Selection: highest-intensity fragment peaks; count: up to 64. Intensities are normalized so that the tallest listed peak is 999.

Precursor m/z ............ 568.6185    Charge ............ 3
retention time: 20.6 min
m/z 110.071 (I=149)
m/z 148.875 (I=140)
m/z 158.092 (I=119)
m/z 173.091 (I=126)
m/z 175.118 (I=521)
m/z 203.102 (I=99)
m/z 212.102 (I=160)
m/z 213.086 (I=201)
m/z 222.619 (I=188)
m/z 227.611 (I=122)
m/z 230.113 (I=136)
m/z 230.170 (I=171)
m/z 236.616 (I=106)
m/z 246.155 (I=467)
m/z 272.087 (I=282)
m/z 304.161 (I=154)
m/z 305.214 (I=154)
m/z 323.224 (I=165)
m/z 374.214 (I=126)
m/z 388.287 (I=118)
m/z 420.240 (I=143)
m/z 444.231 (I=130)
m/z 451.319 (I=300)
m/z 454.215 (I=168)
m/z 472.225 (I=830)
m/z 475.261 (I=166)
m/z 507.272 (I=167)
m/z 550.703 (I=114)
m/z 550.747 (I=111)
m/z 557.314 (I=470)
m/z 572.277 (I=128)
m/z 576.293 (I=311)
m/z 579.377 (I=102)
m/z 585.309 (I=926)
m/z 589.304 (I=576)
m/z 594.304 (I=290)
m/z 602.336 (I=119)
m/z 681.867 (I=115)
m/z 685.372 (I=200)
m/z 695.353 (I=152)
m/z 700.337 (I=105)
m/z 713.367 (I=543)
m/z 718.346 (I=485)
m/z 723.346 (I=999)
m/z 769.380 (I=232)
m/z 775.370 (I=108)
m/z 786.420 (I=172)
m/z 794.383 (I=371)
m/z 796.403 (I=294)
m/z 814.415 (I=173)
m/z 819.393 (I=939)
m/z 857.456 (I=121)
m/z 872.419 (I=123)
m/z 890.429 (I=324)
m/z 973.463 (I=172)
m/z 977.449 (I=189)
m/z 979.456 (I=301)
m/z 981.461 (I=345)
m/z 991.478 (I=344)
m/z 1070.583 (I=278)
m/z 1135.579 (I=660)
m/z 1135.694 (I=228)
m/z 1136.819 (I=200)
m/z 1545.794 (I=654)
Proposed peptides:
  RNNSLQTATENTQAR (confidence 0.99)
Mods: none; Chemical formula: C66H114N26O27; Calculated monoisotopic mass: 1702.8347 Da; Intensity explained: 53%; Bond coverage: 11 of 14; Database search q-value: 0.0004; Protein match: FK506-binding protein 15 (Fkbp15, Q6P9Q6); Location: 614-628; Protein's organism: Mus musculus; Observed mass: 1702.834 Da; Order taken from the database: R1-S4
Peak assignments: y7+ 819.39, b5+ 585.31, b4+ 472.23, y5+ 589.30, b6+ 713.37, y1+ 175.12, y6+ 718.35, a5+ 557.31, y2+ 246.16, y9+ 991.48, y8+ 890.43, b7-H2O+ 796.40, a6+ 685.37, b7+ 814.42, a7+ 786.42, y9-H2O+ 973.46, b4-H2O+ 454.22, y4+ 475.26, internal QT-H2O 212.10, b6-H2O+ 695.35, internal QT 230.11, a4+ 444.23, y5-NH3+ 572.28, y3+ 374.21, internal TA 173.09, y8-H2O+ 872.42, b4-H2O++ 227.61, y1-NH3+ 158.09, b4++ 236.62, y6-H2O+ 700.34

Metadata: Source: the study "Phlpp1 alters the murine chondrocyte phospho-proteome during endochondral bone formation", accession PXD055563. Organism of origin: Mus musculus. Proteins were proteolysed with trypsin. Acquired on Orbitrap Fusion Lumos.